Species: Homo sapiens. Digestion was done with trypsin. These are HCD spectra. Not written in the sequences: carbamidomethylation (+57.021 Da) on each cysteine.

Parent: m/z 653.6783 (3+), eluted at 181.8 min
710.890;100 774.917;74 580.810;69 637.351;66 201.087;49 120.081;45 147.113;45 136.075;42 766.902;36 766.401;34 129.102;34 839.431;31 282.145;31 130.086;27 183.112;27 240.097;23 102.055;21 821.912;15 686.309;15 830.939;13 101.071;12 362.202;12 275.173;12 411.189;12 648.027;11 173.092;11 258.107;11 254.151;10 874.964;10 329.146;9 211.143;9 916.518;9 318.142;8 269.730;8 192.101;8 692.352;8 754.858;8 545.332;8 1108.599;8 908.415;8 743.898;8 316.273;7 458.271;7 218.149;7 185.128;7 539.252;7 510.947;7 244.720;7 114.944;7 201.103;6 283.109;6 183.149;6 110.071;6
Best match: [Gln->pyro-Glu]-QVAEQFLNMRGGLGLSGAK
Match confidence: 99%
Modified residues: cyclisation to pyroglutamate on the N-terminus | Elemental formula: C85H139N25O26S | Error: +4.4 ppm | From protein: Cytochrome b-c1 complex subunit 2, mitochondrial (UQCRC2, P22695) | Location: 232-250 | Species: Homo sapiens | Order taken from the database: Q1-V2, N8-M9, R10-L15
Marked peaks: 101.071: imm Q, 102.055: imm E, 120.081: imm F, 129.102: y1-H2O, 130.086: y1-NH3, 147.113: y1, 173.092: y4-NH3 2+, 183.112: a2, 201.087: internal AE, 218.149: y2, 240.097: internal EQ-H2O, 254.151: a3, 258.107: internal EQ, 275.173: y3, 282.145: b3, 329.146: internal AEQ, 362.202: y4, 411.189: b4, 458.271: y10 2+, 539.252: b5, 580.810: y12 2+, 637.351: y13 2+, 686.309: b6, 710.890: y14 2+, 766.401: y15-NH3 2+, 766.902: y15-NH3 2+ iso1, 774.917: y15 2+, 830.939: y16-NH3 2+, 839.431: y16 2+, 874.964: y17 2+